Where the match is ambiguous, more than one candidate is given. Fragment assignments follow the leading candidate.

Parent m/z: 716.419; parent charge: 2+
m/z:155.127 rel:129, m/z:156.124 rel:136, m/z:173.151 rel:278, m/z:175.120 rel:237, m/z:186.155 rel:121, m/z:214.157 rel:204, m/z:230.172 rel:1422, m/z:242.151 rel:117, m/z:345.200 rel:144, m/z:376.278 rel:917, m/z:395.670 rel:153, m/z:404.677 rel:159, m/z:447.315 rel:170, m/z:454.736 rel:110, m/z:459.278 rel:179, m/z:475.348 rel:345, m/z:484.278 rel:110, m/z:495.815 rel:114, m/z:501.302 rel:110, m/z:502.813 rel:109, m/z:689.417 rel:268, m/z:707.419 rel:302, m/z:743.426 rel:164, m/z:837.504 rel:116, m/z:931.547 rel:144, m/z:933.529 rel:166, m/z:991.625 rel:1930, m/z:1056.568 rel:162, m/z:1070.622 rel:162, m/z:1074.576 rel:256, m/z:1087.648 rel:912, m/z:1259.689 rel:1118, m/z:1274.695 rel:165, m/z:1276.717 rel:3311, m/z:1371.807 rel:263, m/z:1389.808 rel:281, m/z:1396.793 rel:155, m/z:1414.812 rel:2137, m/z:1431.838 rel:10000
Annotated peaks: 376.28: y1 +K(tmt), 447.32: y2 +A, 689.42: y4 +NQ, 931.55: y6 +IE, 1087.65: y7 +R, 345.20: b1 +(tmt)-D, 501.30: b2 +R, 743.43: b4 +IE, 1056.57: b7 +NQA, 1070.62: y7-17, 484.28: b2-17, 707.42: parent-18^2+, 1431.84: parent, 230.17: cleaved tag
Likeliest peptide: (tmt)-DRIENQAK(tmt)
How sure: very likely, 90%
Could also be: n/a
Molecular formula: C55[13C]8H108N16[15N]2O19
Monoisotopic mass: 1430.8247 Da
Matched intensity: 55%
Backbone bonds with an ion: 5 of 7
Source protein: Universal stress protein (H16_A2220, Q0K9K4)
Position in protein: 60-67
Species: Cupriavidus necator
Observed mass: 1430.823 Da
Residues the ladder does not order: I3-E4, N5-Q6

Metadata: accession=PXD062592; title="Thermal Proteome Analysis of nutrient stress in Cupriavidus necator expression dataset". Taxonomy: Cupriavidus necator H16. Recorded for this sample: strain: H16; material: cells. Digestion was done with trypsin. The mass spectrometer used for acquisition was Q Exactive. Charge deconvolution was applied to those fragments whose charge was readable.